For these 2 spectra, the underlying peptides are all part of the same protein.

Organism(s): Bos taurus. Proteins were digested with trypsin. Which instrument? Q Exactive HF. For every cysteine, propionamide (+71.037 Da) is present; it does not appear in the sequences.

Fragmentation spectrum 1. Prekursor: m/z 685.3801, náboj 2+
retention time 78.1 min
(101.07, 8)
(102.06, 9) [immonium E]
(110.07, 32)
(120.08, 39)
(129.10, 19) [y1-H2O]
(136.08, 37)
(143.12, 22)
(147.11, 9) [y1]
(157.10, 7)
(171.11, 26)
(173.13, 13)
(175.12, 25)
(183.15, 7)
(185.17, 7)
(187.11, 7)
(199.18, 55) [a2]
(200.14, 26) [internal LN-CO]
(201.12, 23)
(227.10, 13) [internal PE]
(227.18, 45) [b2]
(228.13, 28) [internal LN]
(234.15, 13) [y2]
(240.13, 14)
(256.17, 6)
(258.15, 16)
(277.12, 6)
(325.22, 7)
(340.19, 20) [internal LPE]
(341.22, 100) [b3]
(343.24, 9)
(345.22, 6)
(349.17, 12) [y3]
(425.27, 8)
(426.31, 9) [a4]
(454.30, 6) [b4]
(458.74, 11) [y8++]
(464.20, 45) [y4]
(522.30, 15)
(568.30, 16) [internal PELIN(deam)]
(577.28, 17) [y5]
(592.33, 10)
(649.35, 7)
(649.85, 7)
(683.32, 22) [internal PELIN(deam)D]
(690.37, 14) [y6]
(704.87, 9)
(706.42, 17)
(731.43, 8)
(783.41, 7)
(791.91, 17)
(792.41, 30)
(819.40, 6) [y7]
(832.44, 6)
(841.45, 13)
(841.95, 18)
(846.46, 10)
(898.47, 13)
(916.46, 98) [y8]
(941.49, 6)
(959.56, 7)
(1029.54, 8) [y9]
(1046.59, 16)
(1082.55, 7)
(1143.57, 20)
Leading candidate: ILNLPELIN(deam)DSK (prob. 0.99)

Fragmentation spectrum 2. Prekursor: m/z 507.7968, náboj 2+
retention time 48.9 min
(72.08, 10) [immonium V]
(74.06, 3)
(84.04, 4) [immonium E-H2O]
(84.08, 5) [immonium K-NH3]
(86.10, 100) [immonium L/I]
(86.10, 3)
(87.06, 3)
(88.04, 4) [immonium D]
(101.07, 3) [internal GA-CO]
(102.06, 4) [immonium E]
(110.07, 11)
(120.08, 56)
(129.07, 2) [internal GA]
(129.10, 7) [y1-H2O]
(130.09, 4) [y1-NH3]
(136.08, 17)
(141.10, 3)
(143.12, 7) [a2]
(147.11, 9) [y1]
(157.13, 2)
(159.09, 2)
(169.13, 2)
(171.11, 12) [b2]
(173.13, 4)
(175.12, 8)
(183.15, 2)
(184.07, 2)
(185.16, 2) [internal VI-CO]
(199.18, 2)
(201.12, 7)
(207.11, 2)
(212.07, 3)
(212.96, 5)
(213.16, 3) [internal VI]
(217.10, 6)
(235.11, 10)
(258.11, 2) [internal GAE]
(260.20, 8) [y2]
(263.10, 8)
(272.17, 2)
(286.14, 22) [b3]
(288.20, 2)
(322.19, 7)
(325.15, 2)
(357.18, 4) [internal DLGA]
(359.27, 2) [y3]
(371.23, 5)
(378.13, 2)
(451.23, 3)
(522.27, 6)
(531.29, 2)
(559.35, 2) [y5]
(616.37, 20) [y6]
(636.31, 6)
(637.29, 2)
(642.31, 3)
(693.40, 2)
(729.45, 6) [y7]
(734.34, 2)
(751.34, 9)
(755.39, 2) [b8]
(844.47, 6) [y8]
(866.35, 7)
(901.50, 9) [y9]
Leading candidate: LGDLGAEVIK (prob. 0.99)

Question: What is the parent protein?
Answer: Succinyl-CoA:glutarate CoA-transferase (SUGCT, A0AAF6DME1).

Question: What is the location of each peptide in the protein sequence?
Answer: LGDLGAEVIK (62-71), ILNLPELINDSK (297-308).

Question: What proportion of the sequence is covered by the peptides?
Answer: In residues: 22 of 489, or 4%.